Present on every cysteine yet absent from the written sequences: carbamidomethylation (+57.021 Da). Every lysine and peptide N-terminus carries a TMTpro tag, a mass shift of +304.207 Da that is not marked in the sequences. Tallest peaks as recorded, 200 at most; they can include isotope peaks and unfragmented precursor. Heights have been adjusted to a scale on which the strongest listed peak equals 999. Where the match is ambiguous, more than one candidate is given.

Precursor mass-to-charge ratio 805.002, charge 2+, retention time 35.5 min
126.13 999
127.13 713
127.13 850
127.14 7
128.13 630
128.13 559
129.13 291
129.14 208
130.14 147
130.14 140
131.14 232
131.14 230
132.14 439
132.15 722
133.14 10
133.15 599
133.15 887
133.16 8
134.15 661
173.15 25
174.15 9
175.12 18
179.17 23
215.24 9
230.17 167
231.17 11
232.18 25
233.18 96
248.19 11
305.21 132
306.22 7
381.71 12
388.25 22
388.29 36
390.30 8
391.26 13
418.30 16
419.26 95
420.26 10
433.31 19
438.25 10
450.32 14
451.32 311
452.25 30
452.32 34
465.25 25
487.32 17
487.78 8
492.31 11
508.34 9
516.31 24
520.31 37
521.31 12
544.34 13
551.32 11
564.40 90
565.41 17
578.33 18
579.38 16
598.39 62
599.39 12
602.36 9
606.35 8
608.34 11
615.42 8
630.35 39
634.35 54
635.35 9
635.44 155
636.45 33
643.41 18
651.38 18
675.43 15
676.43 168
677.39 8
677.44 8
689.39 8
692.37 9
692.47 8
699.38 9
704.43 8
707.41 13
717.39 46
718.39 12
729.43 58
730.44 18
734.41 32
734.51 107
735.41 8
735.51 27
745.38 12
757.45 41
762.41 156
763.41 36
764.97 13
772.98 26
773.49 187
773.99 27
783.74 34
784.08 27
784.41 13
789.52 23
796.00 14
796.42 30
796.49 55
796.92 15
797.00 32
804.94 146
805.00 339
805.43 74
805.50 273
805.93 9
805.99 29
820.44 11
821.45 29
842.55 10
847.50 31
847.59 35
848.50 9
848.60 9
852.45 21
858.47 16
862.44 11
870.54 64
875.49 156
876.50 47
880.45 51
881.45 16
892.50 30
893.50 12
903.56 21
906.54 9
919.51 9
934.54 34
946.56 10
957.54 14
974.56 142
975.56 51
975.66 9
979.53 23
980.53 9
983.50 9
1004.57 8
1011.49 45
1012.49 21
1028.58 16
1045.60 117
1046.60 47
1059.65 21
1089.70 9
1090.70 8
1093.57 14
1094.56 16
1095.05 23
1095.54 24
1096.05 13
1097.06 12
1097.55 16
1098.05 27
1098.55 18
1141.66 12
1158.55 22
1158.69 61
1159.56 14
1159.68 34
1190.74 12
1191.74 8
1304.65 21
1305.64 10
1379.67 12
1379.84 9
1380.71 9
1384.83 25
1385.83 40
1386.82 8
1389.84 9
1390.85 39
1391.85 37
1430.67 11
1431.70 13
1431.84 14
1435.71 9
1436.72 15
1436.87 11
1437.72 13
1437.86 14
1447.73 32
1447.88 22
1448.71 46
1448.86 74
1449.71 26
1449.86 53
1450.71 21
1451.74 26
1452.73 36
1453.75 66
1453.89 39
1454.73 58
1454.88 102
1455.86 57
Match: NTNQIVAIK (firm)
Mods: only the fixed ones; Elemental formula: C59[13C]14H127N15[15N]4O20; Calculated mass: 1607.9856 Da; Explained intensity: 76%; Backbone bonds with an ion: 8 of 8; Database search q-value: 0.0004; Protein match: Cyclin-dependent kinase 7 (CDK7, P50613); Taxon: Homo sapiens; Observed mass: 1607.989 Da; Stretches of unproven order: none
Explained peaks:
  451.32 y1
  564.40 y2
  635.44 y3
  734.51 y4
  847.59 y5
  975.66 y6
  1089.70 y7
  1190.74 y8
  419.26 b1
  520.31 b2
  634.35 b3
  762.41 b4
  875.49 b5
  974.56 b6
  1045.60 b7
  1158.69 b8
  433.31 y1-H2O
  745.38 b4-NH3
  858.47 b5-NH3
  957.54 b6-NH3
  1028.58 b7-NH3
  1141.66 b8-NH3
  391.26 a1
  492.31 a2
  606.35 a3
  734.41 a4
  847.50 a5
  946.56 a6
  796.00 prec-H2O²⁺
  796.49 prec-NH3²⁺
  805.00 prec²⁺
  305.21 cleaved tag
  126.13 tag reporter
  127.13 tag reporter
  127.13 tag reporter
  128.13 tag reporter
  128.13 tag reporter
  129.13 tag reporter
  129.14 tag reporter
  130.14 tag reporter
  130.14 tag reporter
  131.14 tag reporter
  131.14 tag reporter
  132.14 tag reporter
  132.15 tag reporter
  133.14 tag reporter
  133.15 tag reporter
  133.15 tag reporter
  134.15 tag reporter
  306.22 cleaved tag M+1
  420.26 b1 M+1
  452.32 y1 M+1
  521.31 b2 M+1
  565.41 y2 M+1
  635.35 b3 M+1
  636.45 y3 M+1
  735.51 y4 M+1
  763.41 b4 M+1
  805.50 prec²⁺ M+1
  848.50 a5 M+1
  848.60 y5 M+1
  876.50 b5 M+1
  975.56 b6 M+1
  1046.60 b7 M+1
  1090.70 y7 M+1
  1159.68 b8 M+1
  1191.74 y8 M+1

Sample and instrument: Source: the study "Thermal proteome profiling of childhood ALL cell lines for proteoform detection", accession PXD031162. The sample comes from Homo sapiens. Experimental condition: material: cells; health: childhood B cell precursor acute lymphoblastic leukemia; extract: soluble protein after heat treatment; fraction: 56. Digested with trypsin. MS2 spectra: HCD, acquired on Q Exactive HF.